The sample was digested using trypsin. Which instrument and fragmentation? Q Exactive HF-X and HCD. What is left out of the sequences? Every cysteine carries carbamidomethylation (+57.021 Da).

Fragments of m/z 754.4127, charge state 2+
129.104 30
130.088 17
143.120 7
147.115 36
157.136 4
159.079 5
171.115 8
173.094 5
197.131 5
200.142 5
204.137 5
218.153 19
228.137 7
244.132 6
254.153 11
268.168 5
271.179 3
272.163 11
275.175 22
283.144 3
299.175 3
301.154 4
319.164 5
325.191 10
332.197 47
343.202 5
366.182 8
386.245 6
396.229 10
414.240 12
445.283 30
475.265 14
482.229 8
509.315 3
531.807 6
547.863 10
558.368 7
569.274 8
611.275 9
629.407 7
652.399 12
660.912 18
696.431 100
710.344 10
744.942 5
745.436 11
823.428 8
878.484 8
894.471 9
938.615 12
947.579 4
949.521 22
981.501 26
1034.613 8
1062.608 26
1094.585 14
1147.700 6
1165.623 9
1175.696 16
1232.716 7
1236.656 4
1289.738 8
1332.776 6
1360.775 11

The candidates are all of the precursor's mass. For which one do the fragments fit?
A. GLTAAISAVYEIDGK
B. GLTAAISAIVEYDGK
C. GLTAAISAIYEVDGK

Candidate B: GLTAAISAIVEYDGK. Matched fragment ions of the b and y series: 13 for A, 16 for B and 14 for C.

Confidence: confident, 99%
Annotated peaks:
  147.115 y1
  204.137 y2
  319.164 y3
  482.229 y4
  611.275 y5
  710.344 y6
  823.428 y7
  894.471 y8
  981.501 y9
  1094.585 y10
  1165.623 y11
  1236.656 y12
  171.115 b2
  272.163 b3
  343.202 b4
  414.240 b5
  129.104 y1-H2O
  130.088 y1-NH3
  301.154 y3-H2O
  254.153 b3-H2O
  325.191 b4-H2O
  396.229 b5-H2O
  509.315 b6-H2O
  143.120 a2
  386.245 a5
  244.132 internal-TAA